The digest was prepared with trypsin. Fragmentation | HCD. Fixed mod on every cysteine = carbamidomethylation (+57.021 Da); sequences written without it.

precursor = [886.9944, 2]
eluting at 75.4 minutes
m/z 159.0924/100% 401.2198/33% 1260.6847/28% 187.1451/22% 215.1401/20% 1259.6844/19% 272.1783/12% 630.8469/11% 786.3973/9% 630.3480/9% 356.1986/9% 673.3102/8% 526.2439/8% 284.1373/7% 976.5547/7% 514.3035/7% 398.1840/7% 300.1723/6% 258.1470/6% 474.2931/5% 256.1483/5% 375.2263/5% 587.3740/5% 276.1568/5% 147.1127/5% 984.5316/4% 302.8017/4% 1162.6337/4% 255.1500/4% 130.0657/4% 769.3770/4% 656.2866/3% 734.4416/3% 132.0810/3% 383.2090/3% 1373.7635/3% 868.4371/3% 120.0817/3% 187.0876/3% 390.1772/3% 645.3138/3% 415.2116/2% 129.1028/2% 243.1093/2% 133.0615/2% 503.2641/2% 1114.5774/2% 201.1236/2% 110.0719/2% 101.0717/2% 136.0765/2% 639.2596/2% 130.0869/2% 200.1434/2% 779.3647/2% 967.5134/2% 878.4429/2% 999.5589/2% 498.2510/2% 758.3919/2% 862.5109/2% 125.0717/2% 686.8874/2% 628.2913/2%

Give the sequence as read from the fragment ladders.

The precursor sits at m/z 886.9944 with charge 2+, so the neutral mass is 1771.974 Da.

From the C-terminus, the y series, with water plus one proton (19.018) as its origin:
y1 147.1127: +128.0949 = K
y2 276.1568: +129.0441 = E
y3 375.2263: +99.0695 = V
y4 474.2931: +99.0668 = V
y5 587.3740: +113.0809 = L/I
y6 734.4416: +147.0676 = F
y7 862.5109: +128.0693 = Q
y8 976.5547: +114.0438 = N
y9 1162.6337: +186.0790 = W
y10 1259.6844: +97.0507 = P
What remains between the final y ion and the whole peptide (MH+)? 513.30 = an open gap

b fragments, read from the N-terminus, starting with one proton (1.007):
b2 215.1401: +214.1328 = a gap consistent with L/I + T
b3 401.2198: +186.0797 = W
b4 514.3035: +113.0837 = L/I

Result: <214.1328>WLPWNQFLVVEK, incomplete where a mass is shown. I and L are not distinguished.

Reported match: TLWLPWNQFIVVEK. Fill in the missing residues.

214.1328 = TL (calculated 214.132)
Total: 1771.966 Da calculated, 1771.974 Da from the precursor.

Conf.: near certain
Ion assignments: imm Q (101.0717) | imm F (120.0817) | y1-H2O (129.1028) | y1-NH3 (130.0869) | y1 (147.1127) | imm W (159.0924) | a2 (187.1451) | b2 (215.1401) | NQ internal (243.1093) | y2-H2O (258.1470) | LW-CO internal (272.1783) | y2 (276.1568) | LW internal (300.1723) | y3 (375.2263) | b3-H2O (383.2090) | NQF internal (390.1772) | PWN internal (398.1840) | b3 (401.2198) | y4 (474.2931) | NQFI internal (503.2641) | b4 (514.3035) | PWNQ internal (526.2439) | y5 (587.3740) | y10++ (630.3480) | y10++ M+1 (630.8469) | PWNQF internal (673.3102) | y11++ (686.8874) | y6 (734.4416) | PWNQFI internal (786.3973) | y7 (862.5109) | y8 (976.5547) | y9 (1162.6337) | y10 (1259.6844) | y10 M+1 (1260.6847)